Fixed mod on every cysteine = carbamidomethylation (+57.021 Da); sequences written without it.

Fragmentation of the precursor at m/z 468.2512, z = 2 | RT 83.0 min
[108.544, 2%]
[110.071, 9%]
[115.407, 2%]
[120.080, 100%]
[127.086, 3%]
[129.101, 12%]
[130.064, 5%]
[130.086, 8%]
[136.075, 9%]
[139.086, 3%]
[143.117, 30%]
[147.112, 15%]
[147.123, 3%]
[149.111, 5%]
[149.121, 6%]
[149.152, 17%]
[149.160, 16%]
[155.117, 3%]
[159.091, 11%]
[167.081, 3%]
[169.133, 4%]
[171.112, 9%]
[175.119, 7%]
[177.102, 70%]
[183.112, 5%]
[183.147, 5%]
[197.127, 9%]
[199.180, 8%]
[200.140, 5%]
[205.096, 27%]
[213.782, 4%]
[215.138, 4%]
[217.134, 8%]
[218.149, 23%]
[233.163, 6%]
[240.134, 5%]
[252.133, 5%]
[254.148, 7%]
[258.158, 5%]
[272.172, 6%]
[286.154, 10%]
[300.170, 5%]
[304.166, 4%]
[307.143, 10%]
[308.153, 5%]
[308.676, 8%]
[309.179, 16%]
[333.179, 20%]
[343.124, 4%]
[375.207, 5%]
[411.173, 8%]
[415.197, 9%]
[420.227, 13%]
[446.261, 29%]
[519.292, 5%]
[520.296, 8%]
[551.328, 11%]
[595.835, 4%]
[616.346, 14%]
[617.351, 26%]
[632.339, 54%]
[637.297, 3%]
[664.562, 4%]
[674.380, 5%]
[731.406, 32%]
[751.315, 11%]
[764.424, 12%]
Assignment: GFVWLDAK
Estimated probability: 0.99
Monoisotopic mass: 934.4913 Da
Error: -3.6 ppm
Explained intensity: 54%
Bond coverage: 6 of 7
Protein's organism: Homo sapiens
Annotated peaks: 120.080 [imm F] | 129.101 [y1-H2O] | 130.086 [y1-NH3] | 147.112 [y1] | 159.091 [imm W] | 177.102 [a2] | 200.140 [y2-H2O] | 205.096 [b2] | 218.149 [y2] | 272.172 [int. WL-CO] | 286.154 [b3-H2O] | 300.170 [int. WL] | 304.166 [b3] | 333.179 [y3] | 415.197 [int. WLD] | 446.261 [y4] | 632.339 [y5] | 731.406 [y6]

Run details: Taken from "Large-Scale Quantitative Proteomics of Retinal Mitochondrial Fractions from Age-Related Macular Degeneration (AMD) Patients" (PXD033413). The biological source of the sample is Homo sapiens. Recorded for this sample: material: retinal pigment epithelium, organelle-enriched fraction; clinical group: no AMD (Minnesota Grading System stage 1). Peptides were produced with trypsin as the protease. Mass spectrometer used: Orbitrap Fusion Lumos.